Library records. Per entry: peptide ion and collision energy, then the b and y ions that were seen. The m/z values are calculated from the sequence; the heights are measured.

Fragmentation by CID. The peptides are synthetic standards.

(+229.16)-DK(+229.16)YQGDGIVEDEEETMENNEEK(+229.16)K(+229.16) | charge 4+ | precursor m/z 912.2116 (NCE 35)
345.20[0.10] <b1>
351.73[0.02] <b2^2>
367.27[0.06] <y2^2>
376.28[0.08] <y1>
431.79[0.07] <y3^2>
433.26[0.04] <b3^2>
496.31[0.04] <y4^2>
497.29[0.11] <b4^2>
525.80[0.04] <b5^2>
553.33[0.06] <y5^2>
583.32[1.00] <b6^2>
610.36[0.17] <y6^2>
611.83[0.39] <b7^2>
668.37[0.59] <b8^2>
674.88[0.10] <y7^2>
702.46[0.03] <b2>
717.90[0.28] <b9^2>
733.53[0.08] <y2>
740.40[0.16] <y8^2>
782.42[0.35] <b10^2>
790.92[0.36] <y9^2>
827.74[0.01] <y17^3>
839.94[0.59] <b11^2>
855.44[0.28] <y10^2>
862.58[0.09] <y3>
865.52[0.05] <b3>
919.96[0.13] <y11^2>
968.98[0.13] <b13^2>
984.49[0.44] <y12^2>
991.62[0.06] <y4>
993.58[0.06] <b4>
1033.50[0.19] <b14^2>
1042.00[0.36] <y13^2>
1050.60[0.02] <b5>
1084.03[0.07] <b15^2>
1090.86[0.12] <b22^3>
1101.22[0.32] <y22^3>
1105.66[0.07] <y5>
1106.52[0.27] <y14^2>
1149.55[0.04] <b16^2>
1156.05[0.55] <y15^2>
1165.63[0.18] <b6>
1212.60[0.05] <y16^2>
1214.07[0.12] <b17^2>
1219.70[0.09] <y6>
1222.65[0.04] <b7>
1241.11[0.90] <y17^2>
1271.09[0.02] <b18^2>
1298.62[0.03] <y18^2>
1327.13[0.09] <y19^2>
1328.11[0.05] <b19^2>
1335.73[0.07] <b8>
1348.75[0.05] <y7>
1392.63[0.02] <b20^2>
1434.80[0.03] <b9>
1457.15[0.03] <b21^2>
1472.69[0.01] <y21^2>
1479.79[0.02] <y8>
1563.84[0.02] <b10>
1580.84[0.02] <y9>
1678.87[0.02] <b11>

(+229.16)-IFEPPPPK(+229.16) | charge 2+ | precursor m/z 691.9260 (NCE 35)
343.25[0.13] <b1>
376.28[0.09] <y1>
382.75[0.03] <y5^2>
473.33[0.05] <y2>
490.32[0.11] <b2>
570.38[0.25] <y3>
619.37[1.00] <b3>
667.43[0.17] <y4>
716.42[0.09] <b4>
764.49[0.94] <y5>
813.47[0.01] <b5>
893.53[0.03] <y6>
1040.60[0.13] <y7>

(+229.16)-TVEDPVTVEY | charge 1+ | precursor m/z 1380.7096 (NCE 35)
430.29[0.02] <b2>
559.33[0.10] <b3>
674.36[1.00] <b4>
707.36[0.02] <y6>
771.41[0.03] <b5>
870.48[0.19] <b6>
971.52[0.14] <b7>
1070.59[0.26] <b8>
1199.64[0.45] <b9>

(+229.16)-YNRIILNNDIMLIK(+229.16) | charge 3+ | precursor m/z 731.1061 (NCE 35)
332.19[0.03] <b3^2>
376.28[0.24] <y1>
388.73[0.03] <b4^2>
393.23[0.01] <b1>
489.36[0.31] <y2>
501.82[0.04] <b6^2>
507.28[0.01] <b2>
602.44[0.24] <y3>
615.86[0.06] <b8^2>
651.89[0.01] <y9^2>
673.37[1.00] <b9^2>
708.43[0.03] <y10^2>
733.48[0.01] <y4>
776.46[0.01] <b4>
795.44[0.47] <b11^2>
843.02[0.06] <y12^2>
846.57[0.27] <y5>
851.98[0.30] <b12^2>
889.55[0.04] <b5>
900.04[0.01] <y13^2>
908.52[0.09] <b13^2>
961.60[0.04] <y6>
1002.63[0.03] <b6>
1075.64[0.03] <y7>
1116.67[0.01] <b7>
1189.68[0.03] <y8>
1302.77[0.03] <y9>
1345.74[0.01] <b9>
1458.83[0.01] <b10>

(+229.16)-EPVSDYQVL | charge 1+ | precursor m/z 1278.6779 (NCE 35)
359.23[0.03] <y3>
456.27[0.02] <b2>
555.33[0.11] <b3>
642.37[0.06] <b4>
757.39[0.80] <b5>
920.47[0.44] <y8>
1048.51[0.97] <b7>
1147.58[1.00] <b8>

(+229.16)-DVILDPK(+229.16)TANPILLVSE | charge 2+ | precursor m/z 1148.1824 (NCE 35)
345.20[0.03] <b1>
444.27[0.05] <b2>
557.35[0.07] <b3>
670.43[0.06] <b4>
670.91[0.02] <b8^2>
706.43[0.02] <b9^2>
763.45[0.21] <b10^2>
770.47[0.01] <y7>
785.46[0.71] <b5>
811.98[0.08] <b11^2>
868.52[0.38] <b12^2>
870.01[0.01] <y14^2>
925.06[0.76] <b13^2>
926.55[0.02] <y15^2>
981.61[1.00] <b14^2>
1031.14[0.48] <b15^2>
1074.66[0.14] <b16^2>
1239.77[0.02] <b7>
1411.86[0.03] <b9>
1510.90[0.38] <y12>
1525.90[0.07] <b10>
1625.93[0.03] <y13>
1736.04[0.01] <b12>
1739.02[0.01] <y14>

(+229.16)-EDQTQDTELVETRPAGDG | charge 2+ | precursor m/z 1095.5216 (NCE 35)
359.21[0.03] <b1>
416.18[0.03] <y5>
474.24[0.23] <b2>
572.28[0.02] <y6>
602.30[0.05] <b3>
673.33[0.22] <y7>
703.35[0.03] <b4>
802.37[0.08] <y8>
831.40[0.06] <b5>
887.94[0.12] <b13^2>
901.44[0.05] <y9>
946.43[0.46] <b6>
971.98[0.02] <b15^2>
1000.49[0.03] <b16^2>
1014.52[0.11] <y10>
1047.48[0.04] <b7>
1058.01[1.00] <b17^2>
1143.56[0.03] <y11>
1176.52[0.12] <b8>
1244.61[0.38] <y12>
1289.61[0.10] <b9>
1359.64[0.05] <y13>
1388.67[0.12] <b10>
1487.70[0.02] <y14>
1517.72[0.13] <b11>
1588.74[0.04] <y15>
1618.76[0.01] <b12>
1716.80[0.07] <y16>
1831.83[0.03] <y17>

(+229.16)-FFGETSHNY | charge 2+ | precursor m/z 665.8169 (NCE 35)
296.12[0.03] <y2>
377.24[0.02] <b1>
433.18[0.05] <y3>
518.26[0.29] <b7^2>
520.22[0.02] <y4>
524.31[0.02] <b2>
575.28[1.00] <b8^2>
621.26[0.05] <y5>
710.37[0.08] <b4>
807.33[0.01] <y7>
811.42[0.07] <b5>
898.45[0.19] <b6>
954.40[0.01] <y8>
1035.51[0.09] <b7>

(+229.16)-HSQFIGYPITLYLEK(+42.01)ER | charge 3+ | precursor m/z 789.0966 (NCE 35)
291.66[0.02] <b3^2>
302.16[0.01] <y4^2>
304.16[0.06] <y2>
358.70[0.07] <y5^2>
365.20[0.16] <b4^2>
367.23[0.04] <b1>
421.74[0.13] <b5^2>
440.23[0.02] <y6^2>
450.25[0.61] <b6^2>
454.26[0.02] <b2>
474.27[0.32] <y3>
496.77[0.04] <y7^2>
531.78[0.64] <b7^2>
547.30[0.10] <y8^2>
580.31[0.21] <b8^2>
582.32[0.18] <b3>
603.31[0.69] <y4>
636.85[0.26] <b9^2>
652.37[1.00] <y10^2>
687.37[0.49] <b10^2>
716.39[0.65] <y5>
729.39[0.43] <b4>
733.90[0.24] <y11^2>
743.92[0.30] <b11^2>
762.41[0.28] <y12^2>
818.95[0.08] <y13^2>
825.45[0.81] <b12^2>
842.47[0.21] <b5>
879.46[1.00] <y6>
881.99[0.41] <b13^2>
892.49[0.09] <y14^2>
899.49[0.24] <b6>
946.51[0.70] <b14^2>
956.51[0.04] <y15^2>
992.54[0.30] <y7>
1000.03[0.08] <y16^2>
1031.56[0.42] <b15^2>
1062.56[0.89] <b7>
1093.59[0.41] <y8>
1096.09[0.43] <b16^2>
1159.61[0.03] <b8>
1206.67[0.08] <y9>
1272.69[0.05] <b9>
1303.73[0.45] <y10>
1373.74[0.02] <b10>
1466.79[0.02] <y11>
1486.83[0.01] <b11>
1523.81[0.05] <y12>

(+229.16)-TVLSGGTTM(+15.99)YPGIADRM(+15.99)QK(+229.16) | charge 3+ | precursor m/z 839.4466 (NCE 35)
404.24[1.00] <y4^2>
630.40[0.50] <b4>
987.48[0.50] <y16^2>